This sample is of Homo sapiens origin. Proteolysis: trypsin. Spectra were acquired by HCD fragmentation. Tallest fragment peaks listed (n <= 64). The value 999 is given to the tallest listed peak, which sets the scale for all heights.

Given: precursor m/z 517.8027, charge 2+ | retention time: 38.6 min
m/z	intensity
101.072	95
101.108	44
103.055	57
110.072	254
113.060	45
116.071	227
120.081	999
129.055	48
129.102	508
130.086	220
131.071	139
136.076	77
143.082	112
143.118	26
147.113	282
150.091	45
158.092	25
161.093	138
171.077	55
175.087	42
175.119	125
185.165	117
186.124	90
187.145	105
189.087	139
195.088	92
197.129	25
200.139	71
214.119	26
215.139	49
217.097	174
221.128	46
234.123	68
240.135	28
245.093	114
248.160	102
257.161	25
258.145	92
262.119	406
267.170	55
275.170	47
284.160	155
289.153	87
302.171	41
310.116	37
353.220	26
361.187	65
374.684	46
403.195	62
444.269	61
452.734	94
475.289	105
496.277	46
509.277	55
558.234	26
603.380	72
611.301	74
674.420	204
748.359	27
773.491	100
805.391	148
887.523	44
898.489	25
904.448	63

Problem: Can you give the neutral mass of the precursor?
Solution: It comes to 1033.591 Da, via (m/z − 1.00728) × 2.

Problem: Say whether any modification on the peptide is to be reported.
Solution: No, nothing to report.

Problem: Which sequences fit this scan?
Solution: FNVAKSLQK
Match probability: 99%

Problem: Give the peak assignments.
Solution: 101.072 = imm. Q, 101.108 = imm. K, 120.081 = imm. F, 129.102 = y1-H2O, 130.086 = y1-NH3, 147.113 = y1, 186.124 = internal NV-CO, 200.139 = internal AK, 214.119 = internal NV, 234.123 = a2, 245.093 = b2-NH3, 257.161 = y2-H2O, 258.145 = y2-NH3, 262.119 = b2, 275.170 = y2, 361.187 = b3, 444.269 = y8++, 475.289 = y4, 603.380 = y5, 674.420 = y6, 773.491 = y7, 887.523 = y8